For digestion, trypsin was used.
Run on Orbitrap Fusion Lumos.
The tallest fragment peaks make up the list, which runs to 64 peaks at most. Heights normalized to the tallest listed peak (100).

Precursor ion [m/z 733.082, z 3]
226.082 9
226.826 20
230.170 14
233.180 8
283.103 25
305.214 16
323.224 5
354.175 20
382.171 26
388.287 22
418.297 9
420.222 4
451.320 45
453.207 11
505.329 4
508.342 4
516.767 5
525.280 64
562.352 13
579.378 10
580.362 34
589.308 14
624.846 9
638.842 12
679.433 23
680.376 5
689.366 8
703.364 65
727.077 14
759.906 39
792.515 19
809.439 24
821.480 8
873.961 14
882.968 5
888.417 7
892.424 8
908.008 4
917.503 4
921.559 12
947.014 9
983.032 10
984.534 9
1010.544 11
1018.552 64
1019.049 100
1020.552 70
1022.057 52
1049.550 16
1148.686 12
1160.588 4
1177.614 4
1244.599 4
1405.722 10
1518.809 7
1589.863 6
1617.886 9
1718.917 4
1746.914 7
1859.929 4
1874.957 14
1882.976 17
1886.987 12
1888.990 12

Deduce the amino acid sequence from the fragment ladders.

The precursor's neutral mass is 2196.224 Da, given m/z 733.082 and charge 3+.

y ions in order from the C-terminus, measured from water plus a proton (19.018):
y1 451.320: +432.302 = K(+304.21)
y2 580.362: +129.042 = E
y3 679.433: +99.071 = V
y4 792.515: +113.082 = L/I
y5 921.559: +129.044 = E
y7 1148.686: +227.127 = possibly A + R, or L/I + N, or Q + V
Taking the last y ion from MH+ leaves 1048.55 = a gap, left open

Start at 1.007 (a proton) and follow the b series from the N-terminus:
b1 418.297: +417.290 = L/I with the terminal +304.21
b2 505.329: +87.032 = S
b3 562.352: +57.023 = G
b 1049.550: +487.198 = a gap, left open
b 1177.614: +128.064 = Q
b 1405.722: +228.108 = possibly D + L/I, or E + V, or M + P
b 1518.809: +113.087 = L/I
b 1617.886: +99.077 = V
b 1746.914: +129.028 = E
From the final b ion to the full peptide (MH+, water subtracted): 432.31 = K(+304.21)

b 1177.614 plus y 921.559 differs from the neutral mass plus two protons by 99.07 = V

Reading, N- to C-terminus: [TMTpro]-LSG<487.198>QVELVEK[TMTpro] (unresolved stretches are given as masses). I and L are not distinguished.

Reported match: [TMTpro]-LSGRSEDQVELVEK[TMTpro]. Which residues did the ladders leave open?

- RSED: calculated 487.203, observed 487.198
The peptide's calculated mass is 2196.225 Da.

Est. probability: 99%
Assignments:
  703.364 b10^2
  525.280 b7^2
  451.320 y1
  759.906 b11^2
  580.362 y2
  809.439 b12^2
  679.433 y3
  792.515 y4
  305.214 tag ion
  1049.550 b7
  873.961 b13^2
  589.308 b8^2
  727.077 precursor-H2O^3
  562.352 b3
  921.559 y5
  1148.686 y7
  638.842 b9^2
  1405.722 b10
  1617.886 b12
  418.297 b1
  1518.809 b11
  1746.914 b13
  516.767 b7-NH3^2
  1160.588 b8-NH3
  917.503 b6-NH3
  1718.917 a13
  505.329 b2
  1177.614 b8